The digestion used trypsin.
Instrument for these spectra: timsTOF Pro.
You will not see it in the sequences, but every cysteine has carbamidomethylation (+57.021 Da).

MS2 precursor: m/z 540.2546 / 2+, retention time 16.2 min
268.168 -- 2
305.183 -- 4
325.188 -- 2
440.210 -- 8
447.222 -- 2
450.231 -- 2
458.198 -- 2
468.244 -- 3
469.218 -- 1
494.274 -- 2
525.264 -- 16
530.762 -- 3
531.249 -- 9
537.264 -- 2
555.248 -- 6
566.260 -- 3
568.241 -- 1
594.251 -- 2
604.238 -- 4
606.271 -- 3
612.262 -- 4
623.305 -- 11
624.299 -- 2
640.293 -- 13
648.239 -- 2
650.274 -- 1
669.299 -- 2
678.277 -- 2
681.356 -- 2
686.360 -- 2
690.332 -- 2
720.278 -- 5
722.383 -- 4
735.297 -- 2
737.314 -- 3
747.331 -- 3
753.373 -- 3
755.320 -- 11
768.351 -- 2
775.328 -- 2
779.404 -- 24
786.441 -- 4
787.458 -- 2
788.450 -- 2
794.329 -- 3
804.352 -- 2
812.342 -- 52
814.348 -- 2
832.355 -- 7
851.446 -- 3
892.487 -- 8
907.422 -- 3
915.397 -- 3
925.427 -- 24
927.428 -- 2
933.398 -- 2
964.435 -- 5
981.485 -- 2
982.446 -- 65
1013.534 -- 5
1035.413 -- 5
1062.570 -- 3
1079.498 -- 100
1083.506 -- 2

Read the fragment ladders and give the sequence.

In neutral form, the 2+ precursor at m/z 540.2546 has a mass of 1078.495 Da.

For the y series, read from the C-terminus and start from water plus a proton (19.018):
y? 305.183: +286.165 = residues not identified by this step
y? 468.244: +163.061 = Y
y? 525.264: +57.020 = G
y? 640.293: +115.029 = D
y? 755.320: +115.027 = D
y? 812.342: +57.022 = G
y? 925.427: +113.085 = L/I
y? 982.446: +57.019 = G
Subtracting the last y ion from MH+: 97.06 = P

Starting from a proton (1.007), the b series reads from the N-terminus:
b? 268.168: +267.161 = residues not identified by this step
b? 325.188: +57.020 = G
b? 440.210: +115.022 = D
b? 555.248: +115.038 = D
b? 612.262: +57.014 = G
b? 775.328: +163.066 = Y
b? 832.355: +57.027 = G
b? 933.398: +101.043 = T
Going from the last b ion to the whole peptide (MH+ minus water): 128.09 = K

This spectrum was matched to PGLGDDGYGTK, which has a computed mass of 1078.493 Da. The steps do not tell L from I, so the letters chosen there are not shown by the ladders.

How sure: confident, 99%
Marked peaks: 305.183 = y3; 468.244 = y4; 525.264 = y5; 640.293 = y6; 755.320 = y7; 812.342 = y8; 925.427 = y9; 982.446 = y10; 268.168 = b3; 325.188 = b4; 440.210 = b5; 555.248 = b6; 612.262 = b7; 775.328 = b8; 832.355 = b9; 933.398 = b10; 450.231 = y4-18; 737.314 = y7-18; 794.329 = y8-18; 907.422 = y9-18; 964.435 = y10-18; 594.251 = b7-18; 814.348 = b9-18; 915.397 = b10-18; 747.331 = a8; 804.352 = a9; 531.249 = prec-18^2; 1079.498 = prec